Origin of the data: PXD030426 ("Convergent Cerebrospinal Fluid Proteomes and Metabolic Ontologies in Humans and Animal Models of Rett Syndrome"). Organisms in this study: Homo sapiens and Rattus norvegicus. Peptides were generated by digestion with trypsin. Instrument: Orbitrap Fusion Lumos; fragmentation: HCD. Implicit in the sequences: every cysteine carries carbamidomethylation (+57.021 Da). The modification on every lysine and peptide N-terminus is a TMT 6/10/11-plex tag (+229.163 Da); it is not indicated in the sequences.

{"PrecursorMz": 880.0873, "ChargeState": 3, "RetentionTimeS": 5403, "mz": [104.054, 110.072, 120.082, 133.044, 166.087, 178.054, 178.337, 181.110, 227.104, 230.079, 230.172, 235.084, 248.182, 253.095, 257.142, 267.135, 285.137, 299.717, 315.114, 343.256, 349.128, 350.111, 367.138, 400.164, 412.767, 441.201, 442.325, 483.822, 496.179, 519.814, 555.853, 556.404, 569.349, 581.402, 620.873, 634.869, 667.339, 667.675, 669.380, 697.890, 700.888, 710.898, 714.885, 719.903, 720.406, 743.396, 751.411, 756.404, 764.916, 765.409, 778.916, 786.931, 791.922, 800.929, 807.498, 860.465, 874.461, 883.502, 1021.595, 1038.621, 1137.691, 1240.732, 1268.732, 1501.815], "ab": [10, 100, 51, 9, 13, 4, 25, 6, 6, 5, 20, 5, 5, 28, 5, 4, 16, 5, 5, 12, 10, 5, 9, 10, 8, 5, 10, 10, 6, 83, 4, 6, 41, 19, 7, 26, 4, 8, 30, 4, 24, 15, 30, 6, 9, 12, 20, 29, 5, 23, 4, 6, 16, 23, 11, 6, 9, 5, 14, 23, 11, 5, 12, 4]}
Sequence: LVRPEVDVMCTAFHDNEETF (confidence 99%)
PTMs: only the fixed ones
Monoisotopic mass: 2637.2406 Da
Precursor error: -0.2 ppm
Intensity explained: 73%
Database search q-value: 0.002
Neutral mass: 2637.240 Da
Ions assigned: 166.087 (y1+); 267.135 (y2+); 343.256 (b1+); 442.325 (b2+); 299.717 (b3++); 412.767 (b5++); 1038.621 (b7+); 519.814 (b7++); 1137.691 (b8+); 569.349 (b8++); 1268.732 (b9+); 634.869 (b9++); 714.885 (b10++); 765.409 (b11++); 800.929 (b12++); 874.461 (b13++); 581.402 (b3-NH3+); 807.498 (b5-NH3+); 1021.595 (b7-NH3+); 756.404 (b11-H2O++); 791.922 (b12-H2O++); 1240.732 (a9+); 227.104 (internal PE); 230.079 (internal DN); 253.095 (internal HD); 257.142 (internal FH-CO); 285.137 (internal FH); 367.138 (internal HDN); 400.164 (internal FHD); 441.201 (internal PEVD); 496.179 (internal HDNE); 104.054 (immonium M); 110.072 (immonium H); 120.082 (immonium F); 133.044 (immonium C(cam)); 230.172 (whole tag)